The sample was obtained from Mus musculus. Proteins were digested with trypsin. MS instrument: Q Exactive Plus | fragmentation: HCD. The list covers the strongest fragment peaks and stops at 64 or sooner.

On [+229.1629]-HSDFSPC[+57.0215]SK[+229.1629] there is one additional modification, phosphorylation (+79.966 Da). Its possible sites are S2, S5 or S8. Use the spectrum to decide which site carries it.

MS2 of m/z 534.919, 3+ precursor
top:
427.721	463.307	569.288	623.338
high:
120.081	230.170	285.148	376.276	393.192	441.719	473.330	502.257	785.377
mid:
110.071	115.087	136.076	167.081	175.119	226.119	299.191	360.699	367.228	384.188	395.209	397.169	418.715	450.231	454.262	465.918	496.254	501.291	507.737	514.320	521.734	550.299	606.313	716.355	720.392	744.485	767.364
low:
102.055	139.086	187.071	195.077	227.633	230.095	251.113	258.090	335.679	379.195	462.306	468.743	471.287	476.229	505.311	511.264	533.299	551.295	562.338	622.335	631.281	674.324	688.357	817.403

Ion evidence (b3^2+ at 285.148, b2 at 454.262 and b3 at 569.288) fits S5, not S2. There is a fit between y4^2+ at 360.699, y2 at 463.307 and y3 at 623.338 and S5, and none between y4^2+ at 360.699, y2 at 463.307 and y3 at 623.338 and S8. The answer is S5, corresponding to [+229.1629]-HSDFS[+79.9663]PC[+57.0215]SK[+229.1629].

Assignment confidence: 0.99
Ion assignments:
y1	376.276
y2	463.307
y3	623.338
y4	720.392
y4^2+	360.699
b1	367.228
b2	454.262
b2^2+	227.633
b3	569.288
b3^2+	285.148
b4	716.355
y3-17	606.313
y5-98^2+	395.209
y6-98^2+	468.743
b5-98	785.377
b5-98^2+	393.192
b6-98^2+	441.719
b7-98^2+	521.734
a4	688.357
parent-98^3+	502.257
int. PC[+57.0215]-28	230.095
int. PC[+57.0215]	258.090
imm H	110.071
imm F	120.081
tag ion	230.170